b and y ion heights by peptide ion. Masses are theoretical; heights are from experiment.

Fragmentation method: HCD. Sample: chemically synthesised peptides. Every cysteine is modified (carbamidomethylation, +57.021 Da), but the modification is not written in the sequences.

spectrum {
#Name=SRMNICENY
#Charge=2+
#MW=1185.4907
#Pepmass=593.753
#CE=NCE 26
pic 182.0812 intensité 84 y1 / pic 244.1404 intensité 6 b2 / pic 296.1241 intensité 29 y2
pic 381.6729 intensité 14 b6²⁺ / pic 446.1942 intensité 10 b7²⁺ / pic 489.2238 intensité 33 b4
pic 602.3079 intensité 100 b5 / pic 762.3386 intensité 65 b6 / pic 891.3812 intensité 80 b7
pic 1005.4241 intensité 66 b8
}

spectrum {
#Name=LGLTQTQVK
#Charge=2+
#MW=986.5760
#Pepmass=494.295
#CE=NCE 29
pic 147.1128 intensité 92 y1 / pic 171.1128 intensité 44 b2 / pic 246.1812 intensité 12 y2
pic 284.1969 intensité 13 b3 / pic 409.2425 intensité 19 y7²⁺ / pic 475.2875 intensité 22 y4
pic 603.3461 intensité 41 y5 / pic 704.3937 intensité 100 y6 / pic 817.4778 intensité 24 y7
pic 874.4993 intensité 76 y8
}

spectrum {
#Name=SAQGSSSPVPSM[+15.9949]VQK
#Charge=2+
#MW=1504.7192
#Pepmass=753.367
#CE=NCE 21
pic 147.1128 intensité 6 y1 / pic 159.0764 intensité 3 b2 / pic 275.1714 intensité 5 y2
pic 287.1350 intensité 9 b3 / pic 344.1565 intensité 7 b4 / pic 374.2398 intensité 4 y3
pic 431.1885 intensité 11 b5 / pic 451.2442 intensité 1 y8²⁺ / pic 494.7602 intensité 1 y9²⁺
pic 518.2205 intensité 7 b6 / pic 521.2752 intensité 2 y4 / pic 605.2526 intensité 20 b7
pic 608.3073 intensité 2 y5 / pic 610.3030 intensité 2 y12²⁺ / pic 674.3323 intensité 36 y13²⁺
pic 702.3053 intensité 1 b8 / pic 705.3600 intensité 100 y6 / pic 709.8508 intensité 2 y14²⁺
pic 801.3737 intensité 43 b9 / pic 804.4284 intensité 2 y7 / pic 898.4265 intensité 1 b10
pic 901.4811 intensité 62 y8 / pic 985.4585 intensité 1 b11 / pic 988.5132 intensité 21 y9
pic 1075.5452 intensité 16 y10 / pic 1132.4939 intensité 2 b12 / pic 1162.5773 intensité 6 y11
pic 1219.5988 intensité 16 y12 / pic 1231.5624 intensité 3 b13 / pic 1347.6573 intensité 1 y13
pic 1359.6208 intensité 4 b14
}

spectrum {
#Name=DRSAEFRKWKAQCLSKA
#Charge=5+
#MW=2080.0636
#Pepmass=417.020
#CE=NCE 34
pic 136.5713 intensité 1 b2²⁺ / pic 180.0873 intensité 1 b3²⁺ / pic 209.6366 intensité 2 y4²⁺
pic 218.1499 intensité 44 y2 / pic 272.1353 intensité 55 b2 / pic 280.1272 intensité 1 b5²⁺
pic 289.6520 intensité 3 y5²⁺ / pic 305.1819 intensité 100 y3 / pic 353.6812 intensité 1 y6²⁺
pic 359.1674 intensité 77 b3 / pic 389.1998 intensité 1 y7²⁺ / pic 392.8685 intensité 2 b9³⁺
pic 407.2254 intensité 3 y10³⁺ / pic 418.2660 intensité 19 y4 / pic 430.2045 intensité 53 b4
pic 431.7119 intensité 6 b7²⁺ / pic 435.5668 intensité 7 b10³⁺ / pic 453.2473 intensité 20 y8²⁺
pic 459.2458 intensité 10 b11³⁺ / pic 495.7594 intensité 9 b8²⁺ / pic 501.9320 intensité 21 b12³⁺
pic 508.2819 intensité 24 y12³⁺ / pic 546.2869 intensité 6 y9²⁺ / pic 551.2961 intensité 14 y13³⁺
pic 555.2756 intensité 12 b13³⁺ / pic 559.2471 intensité 30 b5 / pic 578.2966 intensité 10 y5
pic 588.7991 intensité 6 b9²⁺ / pic 610.3344 intensité 6 y10²⁺ / pic 652.8466 intensité 10 b10²⁺
pic 688.3651 intensité 7 b11²⁺ / pic 706.3552 intensité 2 y6 / pic 752.3944 intensité 3 b12²⁺
pic 777.3923 intensité 3 y7 / pic 905.4750 intensité 1 y15²⁺ / pic 905.4873 intensité 1 y8
}

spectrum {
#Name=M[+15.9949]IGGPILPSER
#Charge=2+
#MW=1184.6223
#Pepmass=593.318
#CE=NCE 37
pic 175.1190 intensité 17 y1 / pic 261.1267 intensité 22 b2 / pic 304.1616 intensité 2 y2
pic 318.1482 intensité 13 b3 / pic 375.1697 intensité 3 b4 / pic 391.1936 intensité 3 y3
pic 406.2372 intensité 2 y7²⁺ / pic 472.2224 intensité 4 b5 / pic 488.2463 intensité 64 y4
pic 585.3065 intensité 2 b6 / pic 601.3304 intensité 28 y5 / pic 714.4145 intensité 7 y6
pic 795.4433 intensité 1 b8 / pic 811.4672 intensité 32 y7 / pic 868.4887 intensité 26 y8
pic 925.5101 intensité 100 y9 / pic 1038.5942 intensité 7 y10
}